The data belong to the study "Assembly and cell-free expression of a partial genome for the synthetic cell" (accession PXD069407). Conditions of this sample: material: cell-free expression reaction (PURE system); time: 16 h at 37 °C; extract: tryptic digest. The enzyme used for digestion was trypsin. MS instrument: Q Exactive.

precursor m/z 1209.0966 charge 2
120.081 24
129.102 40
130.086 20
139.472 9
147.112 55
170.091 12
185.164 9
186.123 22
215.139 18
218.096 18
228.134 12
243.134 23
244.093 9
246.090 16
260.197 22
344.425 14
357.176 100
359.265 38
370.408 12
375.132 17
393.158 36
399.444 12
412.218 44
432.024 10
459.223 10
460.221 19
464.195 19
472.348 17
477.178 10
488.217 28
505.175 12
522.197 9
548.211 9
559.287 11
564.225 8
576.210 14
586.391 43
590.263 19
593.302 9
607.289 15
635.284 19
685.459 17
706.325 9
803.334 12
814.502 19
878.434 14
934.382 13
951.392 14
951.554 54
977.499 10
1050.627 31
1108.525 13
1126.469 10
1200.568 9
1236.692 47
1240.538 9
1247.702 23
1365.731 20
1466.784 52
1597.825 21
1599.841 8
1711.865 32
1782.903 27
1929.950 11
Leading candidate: LENMFANMTEGEVHEVNIVLK (99%)
Precursor mass error: +0.8 ppm | Backbone bonds with an ion: 18 of 20 | Source protein: Translation initiation factor IF-2 (infB, P0A706) | Location: 674-694 | Precursor neutral mass: 2416.179 Da | Order not fixed by the main ion series: L1-E2, G11-E12
Explained peaks: 120.081 is Imm-F; 129.102 is y1-H2O+; 130.086 is y1-NH3+; 147.112 is y1+; 215.139 is a2+; 218.096 is int. NM-CO; 228.134 is int. NI; 243.134 is b2+; 244.093 is int. EN; 246.090 is int. NM; 260.197 is y2+; 357.176 is b3+; 359.265 is y3+; 375.132 is int. ENM; 393.158 is int. NMF; 460.221 is a4+; 464.195 is int. NMFA; 472.348 is y4+; 488.217 is b4+; 522.197 is int. ENMF; 586.391 is y5+; 607.289 is a5+; 635.284 is b5+; 685.459 is y6+; 706.325 is b6+; 803.334 is b7-NH3+; 814.502 is y7+; 934.382 is b8-NH3+; 951.554 is y8+; 1050.627 is y9+; 1200.568 is prec-NH3++; 1236.692 is y11+; 1365.731 is y12+; 1466.784 is y13+; 1597.825 is y14+; 1711.865 is y15+; 1782.903 is y16+